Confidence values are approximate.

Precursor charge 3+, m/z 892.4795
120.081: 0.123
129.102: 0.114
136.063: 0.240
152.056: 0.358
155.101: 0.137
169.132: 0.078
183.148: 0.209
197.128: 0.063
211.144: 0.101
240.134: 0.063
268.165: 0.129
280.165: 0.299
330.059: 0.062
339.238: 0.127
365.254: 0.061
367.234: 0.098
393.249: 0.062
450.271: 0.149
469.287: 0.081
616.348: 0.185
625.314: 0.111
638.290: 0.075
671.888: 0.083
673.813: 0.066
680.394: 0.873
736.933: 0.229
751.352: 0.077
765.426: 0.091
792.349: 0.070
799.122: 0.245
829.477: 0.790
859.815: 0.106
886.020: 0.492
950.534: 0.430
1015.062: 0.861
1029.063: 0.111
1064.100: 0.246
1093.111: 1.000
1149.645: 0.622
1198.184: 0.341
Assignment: S[+79.9663]LPLGVEELGQLPPVEGPGGRPLRK (0.90)
Formula: C116H196N33O37P; Theoretical neutral mass: 2674.4208 Da; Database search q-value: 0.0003
Assignments: 1093.111 (y21 2+) | 680.394 (y13 2+) | 1015.062 (y19 2+) | 829.477 (y16 2+) | 1149.645 (y22 2+) | 886.020 (y17 2+) | 950.534 (y18 2+) | 1198.184 (y23 2+) | 280.165 (b3-H3PO4) | 799.122 (y23 3+) | 736.933 (y14 2+) | 183.148 (internal-LP-CO) | 450.271 (b5-H3PO4) | 268.165 (internal-PLG) | 129.102 (y1-H2O) | 625.314 (internal-PLGVEE) | 859.815 (parent-H3PO4 3+) | 211.144 (internal-LP) | 367.234 (internal-PLGV) | 671.888 (y13-NH3 2+) | 469.287 (y9 2+) | 169.132 (internal-PV-CO) | 197.128 (internal-PV) | 393.249 (b4-H3PO4)

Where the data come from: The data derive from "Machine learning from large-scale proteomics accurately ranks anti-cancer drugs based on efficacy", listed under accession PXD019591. Species: Homo sapiens. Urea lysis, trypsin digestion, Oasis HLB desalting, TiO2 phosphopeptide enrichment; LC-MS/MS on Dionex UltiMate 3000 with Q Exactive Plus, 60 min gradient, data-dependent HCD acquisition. Experimental condition: material: cancer cell line. The enzyme used for digestion was trypsin. MS instrument: Q Exactive Plus.